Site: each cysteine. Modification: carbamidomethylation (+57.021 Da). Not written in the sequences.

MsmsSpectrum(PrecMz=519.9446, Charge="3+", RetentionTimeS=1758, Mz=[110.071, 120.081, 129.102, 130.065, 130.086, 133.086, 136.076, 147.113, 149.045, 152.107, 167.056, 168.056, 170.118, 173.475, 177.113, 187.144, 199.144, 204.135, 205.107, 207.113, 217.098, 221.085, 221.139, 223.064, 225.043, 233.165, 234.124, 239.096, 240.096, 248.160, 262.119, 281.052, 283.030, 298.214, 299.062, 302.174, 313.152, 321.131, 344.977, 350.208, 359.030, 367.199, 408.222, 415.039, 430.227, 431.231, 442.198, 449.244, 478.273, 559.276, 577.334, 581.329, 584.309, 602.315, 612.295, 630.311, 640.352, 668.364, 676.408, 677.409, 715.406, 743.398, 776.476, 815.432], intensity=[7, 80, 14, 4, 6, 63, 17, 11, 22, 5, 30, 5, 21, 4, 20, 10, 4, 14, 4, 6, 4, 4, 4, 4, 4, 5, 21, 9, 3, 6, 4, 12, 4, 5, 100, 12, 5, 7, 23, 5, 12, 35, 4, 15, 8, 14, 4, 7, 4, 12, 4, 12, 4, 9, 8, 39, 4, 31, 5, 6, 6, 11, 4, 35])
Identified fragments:
- y1 +K, 147.113
- y2 +G, 204.135
- y3 +Y, 367.199
- y4 +K[hydroxyisobutyryl], 581.329
- y5 +S, 668.364
- y6 +F, 815.432
- y6++, 408.222
- b4, 430.227
- b5 +E, 559.276
- b6 +A, 630.311
- b7 +I, 743.398
- y1-H2O, 129.102
- y1-NH3, 130.086
- b3-H2O, 313.152
- b6-H2O, 612.295
- a6, 602.315
- a7, 715.406
- internal FSK[hydroxyisobutyryl]-H2O, 431.231
- internal FSK[hydroxyisobutyryl], 449.244
- imm F, 120.081
- imm Y, 136.076
Best match: KSDVEAIFSK[hydroxyisobutyryl]YGK 0.90
Intensity explained: 43%
Backbone bonds with an ion: 9 of 12
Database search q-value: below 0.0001
Protein: Heterogeneous nuclear ribonucleoproteins C1/C2 (Hnrnpc, Q9Z204)
Location: 30-42

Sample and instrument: Organism of origin: Mus musculus. Digested with trypsin. The fragmentation method was HCD, and the measurements were made on Q Exactive Plus.